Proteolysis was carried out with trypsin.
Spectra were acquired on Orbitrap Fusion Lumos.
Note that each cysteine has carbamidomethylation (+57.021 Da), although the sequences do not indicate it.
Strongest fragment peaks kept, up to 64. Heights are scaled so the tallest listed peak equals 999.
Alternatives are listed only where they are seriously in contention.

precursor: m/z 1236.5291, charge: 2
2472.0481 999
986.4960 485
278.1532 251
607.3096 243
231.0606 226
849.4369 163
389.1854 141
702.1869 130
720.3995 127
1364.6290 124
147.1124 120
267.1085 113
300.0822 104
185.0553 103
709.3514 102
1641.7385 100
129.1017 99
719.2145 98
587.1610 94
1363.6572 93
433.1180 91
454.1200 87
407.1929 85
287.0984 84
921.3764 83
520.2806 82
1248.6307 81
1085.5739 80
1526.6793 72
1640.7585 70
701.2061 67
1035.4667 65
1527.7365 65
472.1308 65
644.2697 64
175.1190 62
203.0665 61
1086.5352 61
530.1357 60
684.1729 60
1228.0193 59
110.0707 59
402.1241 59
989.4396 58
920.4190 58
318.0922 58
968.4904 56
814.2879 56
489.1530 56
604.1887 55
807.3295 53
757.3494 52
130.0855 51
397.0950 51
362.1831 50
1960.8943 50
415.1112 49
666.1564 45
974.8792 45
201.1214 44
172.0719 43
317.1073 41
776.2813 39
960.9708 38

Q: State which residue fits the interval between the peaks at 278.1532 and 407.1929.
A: The residue matching the gap of 129.0397 is glutamate (E), residue mass 129.0426.

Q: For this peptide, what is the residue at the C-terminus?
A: The residue is lysine (K).

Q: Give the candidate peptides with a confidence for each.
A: {"DDSDNGDINYDYVHELSLEMK": 0.99}

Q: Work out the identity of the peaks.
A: 147.1124 y1 | 278.1532 y2 | 407.1929 y3 | 520.2806 y4 | 607.3096 y5 | 720.3995 y6 | 849.4369 y7 | 986.4960 y8 | 1085.5739 y9 | 1248.6307 y10 | 1363.6572 y11 | 1640.7585 y13 | 231.0606 b2 | 318.0922 b3 | 433.1180 b4 | 604.1887 b6 | 719.2145 b7 | 129.1017 y1-H2O | 130.0855 y1-NH3 | 389.1854 y3-H2O | 968.4904 y8-H2O | 300.0822 b3-H2O | 415.1112 b4-H2O | 530.1357 b5-NH3 | 587.1610 b6-NH3 | 701.2061 b7-H2O | 702.1869 b7-NH3 | 814.2879 b8-H2O | 203.0665 a2 | 1228.0193 p-NH3 2+ | 2472.0481 p | 172.0719 internal NG | 201.1214 internal LS | 267.1085 internal HE | 287.0984 internal DNG | 317.1073 internal SDN | 402.1241 internal DNGD | 110.0707 H immonium

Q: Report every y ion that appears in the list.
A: y1, y2, y3, y4, y5, y6, y7, y8, y9, y10, y11 and y13.

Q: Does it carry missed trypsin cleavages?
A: There are none.

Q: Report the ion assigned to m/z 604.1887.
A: m/z 604.1887 is due to b6, that is, the first 6 residues (DDSDNG), charge 1+.